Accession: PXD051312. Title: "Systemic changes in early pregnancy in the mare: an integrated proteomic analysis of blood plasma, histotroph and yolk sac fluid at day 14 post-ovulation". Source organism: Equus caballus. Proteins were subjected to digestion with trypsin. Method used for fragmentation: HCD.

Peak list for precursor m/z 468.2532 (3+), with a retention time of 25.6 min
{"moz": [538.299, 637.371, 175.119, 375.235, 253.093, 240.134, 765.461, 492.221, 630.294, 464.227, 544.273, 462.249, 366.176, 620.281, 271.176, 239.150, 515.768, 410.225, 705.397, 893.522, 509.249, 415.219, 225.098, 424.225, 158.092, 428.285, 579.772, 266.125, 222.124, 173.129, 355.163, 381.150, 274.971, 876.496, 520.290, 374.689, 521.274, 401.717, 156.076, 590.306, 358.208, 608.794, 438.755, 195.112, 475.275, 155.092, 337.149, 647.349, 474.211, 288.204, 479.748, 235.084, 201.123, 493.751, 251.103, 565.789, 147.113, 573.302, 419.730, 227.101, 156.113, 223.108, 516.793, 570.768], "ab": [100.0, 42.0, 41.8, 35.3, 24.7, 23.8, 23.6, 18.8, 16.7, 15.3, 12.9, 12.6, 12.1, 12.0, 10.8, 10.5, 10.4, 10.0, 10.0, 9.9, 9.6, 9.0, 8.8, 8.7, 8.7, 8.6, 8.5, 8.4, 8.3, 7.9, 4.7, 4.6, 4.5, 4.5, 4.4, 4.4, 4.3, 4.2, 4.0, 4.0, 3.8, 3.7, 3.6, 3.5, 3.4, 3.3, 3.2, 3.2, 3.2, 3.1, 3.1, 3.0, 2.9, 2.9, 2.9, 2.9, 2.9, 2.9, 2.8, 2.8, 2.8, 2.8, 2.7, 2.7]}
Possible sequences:
* EKDHQKVYSLR, 99%
Chemical formula: C61H99N19O19 | Calculated mass: 1401.7365 Da | Matched intensity: 69% | Order not fixed by the main ion series: E1-K2, D3-H4
Identified fragments:
mz,ion
538.299,y4
637.371,y5
175.119,y1
375.235,y3
253.093,int(DH)
240.134,b2-18
765.461,y6
492.221,b4-18
462.249,parent-18^3
620.281,b5-18
271.176,y2-17
893.522,y7
509.249,int(KDHQ)
225.098,int(DH-28)
424.225,b7-18^2
158.092,y1-17
266.125,int(HQ)
173.129,int(SL-28)
355.163,b3-18
381.150,int(DHQ)
876.496,y7-17
520.290,y4-18
374.689,b6-18^2
521.274,y4-17
358.208,y3-17
438.755,y7-17^2
288.204,y2
201.123,int(SL)
251.103,int(YS)
573.302,y9^2
223.108,int(YS-28)